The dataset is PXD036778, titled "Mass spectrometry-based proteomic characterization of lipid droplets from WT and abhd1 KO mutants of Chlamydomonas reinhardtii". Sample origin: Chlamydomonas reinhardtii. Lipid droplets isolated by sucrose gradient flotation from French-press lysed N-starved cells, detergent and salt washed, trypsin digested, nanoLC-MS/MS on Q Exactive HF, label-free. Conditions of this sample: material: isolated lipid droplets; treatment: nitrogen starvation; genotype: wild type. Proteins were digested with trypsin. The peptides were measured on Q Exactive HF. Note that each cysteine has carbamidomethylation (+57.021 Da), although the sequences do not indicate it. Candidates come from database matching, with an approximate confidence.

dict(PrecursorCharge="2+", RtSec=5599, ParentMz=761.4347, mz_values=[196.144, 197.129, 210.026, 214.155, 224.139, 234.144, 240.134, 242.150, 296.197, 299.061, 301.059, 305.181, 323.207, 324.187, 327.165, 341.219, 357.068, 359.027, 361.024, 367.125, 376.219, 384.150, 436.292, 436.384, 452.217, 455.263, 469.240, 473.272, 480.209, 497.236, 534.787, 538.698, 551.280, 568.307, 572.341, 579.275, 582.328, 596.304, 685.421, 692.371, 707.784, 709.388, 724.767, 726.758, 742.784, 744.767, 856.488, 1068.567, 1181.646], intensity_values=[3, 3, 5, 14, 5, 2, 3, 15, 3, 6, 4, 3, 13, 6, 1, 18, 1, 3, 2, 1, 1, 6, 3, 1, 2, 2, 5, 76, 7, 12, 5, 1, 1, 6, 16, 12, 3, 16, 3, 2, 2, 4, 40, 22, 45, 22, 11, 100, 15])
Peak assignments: 234.144 y2 +SK | 305.181 y3 +A | 376.219 y4 +A | 473.272 y5 +P | 572.341 y6 +V | 685.421 y7 +I | 856.488 y9 +GN | 1068.567 y11 +PD | 534.787 y11²⁺ | 1181.646 y12 +L | 242.150 b2 +QI | 341.219 b3 +V | 455.263 y5-H2O | 582.328 y12-H2O²⁺ | 224.139 b2-H2O | 323.207 b3-H2O | 436.292 b4-H2O | 214.155 a2 | 197.129 internal VP | 240.134 internal PAA | 327.165 internal PAAS | 384.150 internal PDGN | 497.236 internal PDGNI | 596.304 internal PDGNIV
Peptide: QIVLPDGNIVPAASK [confident, 99%]
Chemical formula: C68H116N18O21
Theoretical neutral mass: 1520.8562 Da
Intensity explained: 63%
Bond coverage: 10 of 14
From protein: ABC transporter, multidrug resistance associated protein (CHLRE_02g097800v5, A0A2K3E226)
Position in protein: 1029-1043